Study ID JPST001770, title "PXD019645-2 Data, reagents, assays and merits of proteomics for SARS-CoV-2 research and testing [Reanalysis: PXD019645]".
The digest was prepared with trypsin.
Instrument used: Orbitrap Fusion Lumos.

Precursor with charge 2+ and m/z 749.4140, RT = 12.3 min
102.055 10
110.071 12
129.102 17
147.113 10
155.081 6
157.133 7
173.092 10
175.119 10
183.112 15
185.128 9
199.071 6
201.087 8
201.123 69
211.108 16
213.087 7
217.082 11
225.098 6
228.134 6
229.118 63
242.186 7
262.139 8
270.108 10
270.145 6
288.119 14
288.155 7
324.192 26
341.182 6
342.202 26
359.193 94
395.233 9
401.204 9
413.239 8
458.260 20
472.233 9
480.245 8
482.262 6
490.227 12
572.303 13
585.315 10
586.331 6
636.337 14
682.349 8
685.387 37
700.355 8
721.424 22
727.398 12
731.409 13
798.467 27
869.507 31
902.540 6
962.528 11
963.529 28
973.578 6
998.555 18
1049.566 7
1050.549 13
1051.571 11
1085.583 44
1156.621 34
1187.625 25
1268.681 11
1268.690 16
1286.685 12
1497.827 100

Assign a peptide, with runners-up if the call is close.
EVLASEAILNVPDK, high, 99%

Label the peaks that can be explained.
102.055 (a1) | 129.102 (y1-H2O) | 147.113 (y1) | 157.133 (internal LA-CO) | 173.092 (internal EA-CO) | 185.128 (internal LA) | 199.071 (internal SE-H2O) | 201.087 (internal EA) | 201.123 (a2) | 211.108 (b2-H2O) | 213.087 (internal PD) | 217.082 (internal SE) | 228.134 (internal LN) | 229.118 (b2) | 262.139 (y2) | 270.108 (internal ASE-H2O) | 288.119 (internal ASE) | 324.192 (b3-H2O) | 341.182 (y3-H2O) | 342.202 (b3) | 359.193 (y3) | 395.233 (b4-H2O) | 401.204 (internal LASE) | 413.239 (b4) | 458.260 (y4) | 482.262 (b5-H2O) | 572.303 (y5) | 685.387 (y6) | 700.355 (b7) | 798.467 (y7) | 869.507 (y8) | 998.555 (y9) | 1085.583 (y10) | 1156.621 (y11)